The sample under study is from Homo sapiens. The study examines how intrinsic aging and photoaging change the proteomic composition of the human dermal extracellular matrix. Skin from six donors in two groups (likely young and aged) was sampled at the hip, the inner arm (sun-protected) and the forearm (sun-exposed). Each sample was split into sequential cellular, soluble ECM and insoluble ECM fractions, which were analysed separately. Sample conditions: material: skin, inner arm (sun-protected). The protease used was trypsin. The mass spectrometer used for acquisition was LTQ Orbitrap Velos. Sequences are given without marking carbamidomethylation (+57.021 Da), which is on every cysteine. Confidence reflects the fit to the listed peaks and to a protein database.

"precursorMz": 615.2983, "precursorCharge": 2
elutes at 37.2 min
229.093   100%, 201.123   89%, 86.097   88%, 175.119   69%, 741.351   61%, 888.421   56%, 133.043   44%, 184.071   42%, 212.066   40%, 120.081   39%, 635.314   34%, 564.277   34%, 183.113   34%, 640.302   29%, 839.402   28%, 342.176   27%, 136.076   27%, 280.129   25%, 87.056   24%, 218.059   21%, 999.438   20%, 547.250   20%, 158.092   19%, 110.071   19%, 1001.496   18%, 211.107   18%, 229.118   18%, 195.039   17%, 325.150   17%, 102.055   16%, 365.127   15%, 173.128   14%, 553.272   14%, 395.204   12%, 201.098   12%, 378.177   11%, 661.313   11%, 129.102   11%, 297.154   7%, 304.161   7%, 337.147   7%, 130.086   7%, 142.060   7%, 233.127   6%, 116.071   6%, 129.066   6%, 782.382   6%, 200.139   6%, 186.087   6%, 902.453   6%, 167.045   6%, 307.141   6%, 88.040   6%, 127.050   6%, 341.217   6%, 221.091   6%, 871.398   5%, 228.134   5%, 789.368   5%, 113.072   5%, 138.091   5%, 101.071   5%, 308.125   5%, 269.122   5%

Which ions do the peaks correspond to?
* 86.097 = L/I immonium
* 87.056 = a1+
* 101.071 = int AG-CO
* 120.081 = F immonium
* 129.066 = int AG
* 136.076 = Y immonium
* 158.092 = y1-NH3+
* 175.119 = y1+
* 200.139 = int NL-CO
* 201.098 = a2+
* 212.066 = b2-NH3+
* 221.091 = int GY
* 228.134 = int NL
* 229.093 = b2+
* 325.150 = b3-NH3+
* 342.176 = b3+
* 378.177 = y3-NH3+
* 395.204 = y3+
* 553.272 = y5+
* 640.302 = y6+
* 741.351 = y7+
* 871.398 = y8-NH3+
* 888.421 = y8+
* 1001.496 = y9+

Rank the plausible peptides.
NNLFTSSAGYR
Reliability: confident

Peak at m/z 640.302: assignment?
You are looking at y6+ at m/z 640.302, which corresponds to the last 6 residues (SSAGYR), charge 1+.

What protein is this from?
Collagen alpha-3(VI) chain (COL6A3, P12111), residues 534 to 544.

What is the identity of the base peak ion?
What appears at m/z 229.093 is b2+, namely the first 2 residues (NN), charge 1+.